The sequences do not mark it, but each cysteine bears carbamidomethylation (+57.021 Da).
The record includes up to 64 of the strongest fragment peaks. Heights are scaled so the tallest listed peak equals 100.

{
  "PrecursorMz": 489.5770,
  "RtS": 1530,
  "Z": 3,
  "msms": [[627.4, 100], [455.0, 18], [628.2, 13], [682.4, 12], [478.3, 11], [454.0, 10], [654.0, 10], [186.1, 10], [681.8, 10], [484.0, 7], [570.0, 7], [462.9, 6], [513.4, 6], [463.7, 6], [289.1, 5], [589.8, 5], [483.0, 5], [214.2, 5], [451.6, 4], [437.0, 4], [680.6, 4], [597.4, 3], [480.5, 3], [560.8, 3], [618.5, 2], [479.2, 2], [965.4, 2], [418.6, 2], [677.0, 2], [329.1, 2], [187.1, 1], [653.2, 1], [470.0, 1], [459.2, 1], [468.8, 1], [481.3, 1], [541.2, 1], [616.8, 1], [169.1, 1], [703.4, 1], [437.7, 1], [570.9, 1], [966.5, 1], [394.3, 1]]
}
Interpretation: NVDITHFVHDNR
Confidence: confident, 99%
Modified residues: none
Elemental formula: C63H95N21O20
Precursor mass error: +2.0 ppm
Cleavages seen: 6 of 11
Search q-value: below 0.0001
Neutral mass: 1465.709 Da
Peak labels: 186.1: a2; 214.2: b2; 289.1: y2; 454.0: y7-H2O++; 455.0: b8-H2O++; 462.9: y7++; 513.4: y8++; 560.8: y9-H2O++; 570.0: y9++; 589.8: b10++; 618.5: y10-H2O++; 627.4: y10++; 680.6: b6

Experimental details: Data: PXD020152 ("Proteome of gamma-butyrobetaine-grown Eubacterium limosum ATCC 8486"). Organism(s): Eubacterium limosum. Sample details: strain: ATCC 8486; genome: CP019962.1; material: cells; treatment: gamma-butyrobetaine as growth substrate; dose: 50 mM; medium: defined anaerobic low salt medium. The sample was digested using trypsin. Analysis was carried out on Orbitrap Fusion. Fragments were measured at unit resolution, so match them within 0.5 m/z.